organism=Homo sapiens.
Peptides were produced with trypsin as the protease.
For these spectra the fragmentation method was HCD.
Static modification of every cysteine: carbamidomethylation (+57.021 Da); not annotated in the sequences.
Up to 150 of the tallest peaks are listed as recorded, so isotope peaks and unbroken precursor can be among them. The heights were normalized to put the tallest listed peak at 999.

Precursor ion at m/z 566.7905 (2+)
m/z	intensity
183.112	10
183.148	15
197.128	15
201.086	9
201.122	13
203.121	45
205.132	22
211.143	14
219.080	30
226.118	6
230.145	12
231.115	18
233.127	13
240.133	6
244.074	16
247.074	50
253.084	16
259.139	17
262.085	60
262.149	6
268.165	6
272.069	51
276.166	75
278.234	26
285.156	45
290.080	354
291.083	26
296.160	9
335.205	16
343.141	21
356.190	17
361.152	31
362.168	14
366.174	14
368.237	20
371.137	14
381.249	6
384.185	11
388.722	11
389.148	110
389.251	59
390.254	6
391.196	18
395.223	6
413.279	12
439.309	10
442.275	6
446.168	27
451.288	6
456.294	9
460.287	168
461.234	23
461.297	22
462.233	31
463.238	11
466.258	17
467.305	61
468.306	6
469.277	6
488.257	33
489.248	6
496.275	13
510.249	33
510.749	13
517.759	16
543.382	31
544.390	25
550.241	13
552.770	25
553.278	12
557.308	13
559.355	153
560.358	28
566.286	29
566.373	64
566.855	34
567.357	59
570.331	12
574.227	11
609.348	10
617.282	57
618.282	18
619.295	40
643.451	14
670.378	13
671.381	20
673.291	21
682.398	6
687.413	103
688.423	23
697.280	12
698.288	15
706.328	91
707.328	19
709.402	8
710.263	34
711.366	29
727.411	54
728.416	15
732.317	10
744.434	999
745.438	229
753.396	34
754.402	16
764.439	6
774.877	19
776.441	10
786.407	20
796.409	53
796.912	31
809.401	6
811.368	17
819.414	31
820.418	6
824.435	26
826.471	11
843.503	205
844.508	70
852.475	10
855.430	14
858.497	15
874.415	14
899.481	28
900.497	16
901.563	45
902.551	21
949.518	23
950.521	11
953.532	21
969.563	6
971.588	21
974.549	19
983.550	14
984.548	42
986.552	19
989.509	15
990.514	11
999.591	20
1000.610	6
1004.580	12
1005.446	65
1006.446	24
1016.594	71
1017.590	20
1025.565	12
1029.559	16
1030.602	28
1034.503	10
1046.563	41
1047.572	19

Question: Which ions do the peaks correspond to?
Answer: int MV-CO (203.12), int MV (231.12), y(2)-NH3 (259.14), a(2) (262.09), b(2)-H2O (272.07), y(2) (276.17), int VGQ (285.16), b(2) (290.08), b(2) 13C (291.08), y(6)-H2O^2 (335.21), int GQVA (356.19), a(3) (361.15), b(3)-H2O (371.14), b(3) (389.15), y(3) (389.25), y(3) 13C (390.25), y(4)-H2O (442.28), b(4) (446.17), y(4) (460.29), y(5) (559.36), y(5) 13C (560.36), b(5) (574.23), b(6) (673.29), y(6) (687.41), y(7)-NH3 (727.41), y(7)-NH3 13C (728.42), y(7) (744.43), y(7) 13C (745.44), y(8)-NH3 (826.47), y(8) (843.50), y(8) 13C (844.51), y(9) (974.55)

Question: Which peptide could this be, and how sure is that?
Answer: [+43.0058]-DMVGQVAITR, probability 0.99

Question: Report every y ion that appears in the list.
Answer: y2, y3, y4, y5, y6, y7, y8 and y9.

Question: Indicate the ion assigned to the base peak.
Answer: The m/z 744.434 peak is y(7), meaning the last 7 residues (GQVAITR), charge 1+.